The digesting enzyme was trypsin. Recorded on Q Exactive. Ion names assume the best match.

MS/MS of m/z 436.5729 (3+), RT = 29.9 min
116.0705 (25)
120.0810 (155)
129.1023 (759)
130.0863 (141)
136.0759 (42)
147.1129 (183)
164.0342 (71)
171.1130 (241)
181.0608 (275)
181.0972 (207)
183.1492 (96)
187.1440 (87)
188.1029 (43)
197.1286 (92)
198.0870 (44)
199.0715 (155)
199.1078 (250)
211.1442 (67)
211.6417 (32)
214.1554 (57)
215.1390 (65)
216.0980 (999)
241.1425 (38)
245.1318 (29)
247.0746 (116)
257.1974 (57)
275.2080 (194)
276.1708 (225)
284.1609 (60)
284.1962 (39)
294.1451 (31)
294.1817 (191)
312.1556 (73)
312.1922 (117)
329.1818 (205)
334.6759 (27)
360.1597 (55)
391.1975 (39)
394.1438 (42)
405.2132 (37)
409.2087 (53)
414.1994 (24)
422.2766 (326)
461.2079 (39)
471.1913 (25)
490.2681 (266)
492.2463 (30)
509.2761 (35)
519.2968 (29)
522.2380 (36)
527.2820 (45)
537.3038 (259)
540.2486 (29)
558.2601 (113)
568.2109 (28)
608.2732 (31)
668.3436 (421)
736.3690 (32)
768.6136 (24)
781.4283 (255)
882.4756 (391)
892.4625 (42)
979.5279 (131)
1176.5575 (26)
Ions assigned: y(1) +K (147.1129); y(2) +K (275.2080); y(3) +F (422.2766); y(3)^2 (211.6417); y(4) +D (537.3038); y(5) +M (668.3436); y(5)^2 (334.6759); y(6) +I (781.4283); y(7) +T (882.4756); y(8) +P (979.5279); y(8)^2 (490.2681); b(2) +SQ (216.0980); b(3) +L (329.1818); b(5) +PT (527.2820); y(1)-H2O (129.1023); y(1)-NH3 (130.0863); y(2)-H2O (257.1974); y(4)-H2O (519.2968); b(2)-H2O (198.0870); b(2)-NH3 (199.0715); b(3)-NH3 (312.1556); b(4)-NH3 (409.2087); b(5)-H2O (509.2761); a(2) (188.1029); int PT-CO (171.1130); int PT-H2O (181.0972); int LP-CO (183.1492); int TI-CO (187.1440); int TI-H2O (197.1286); int PT (199.1078); int LP (211.1442); int TI (215.1390); int IM (245.1318); int MD (247.0746); int FK (276.1708); int LPT-H2O (294.1817); int LPT (312.1922); int IMD (360.1597); int DFK (391.1975); int MDF (394.1438); int TIMD (461.2079); int MDFK (522.2380); int PTIMD (558.2601); immonium F (120.0810)
Best match: SQLPTIMDFKK (prob. 99%)
Modifications: none
Monoisotopic mass: 1306.6955 Da
Precursor error: +1.0 ppm
Share of listed intensity explained: 88%
Bonds covered: 9 of 10
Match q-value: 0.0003
Order taken from the database: S1-Q2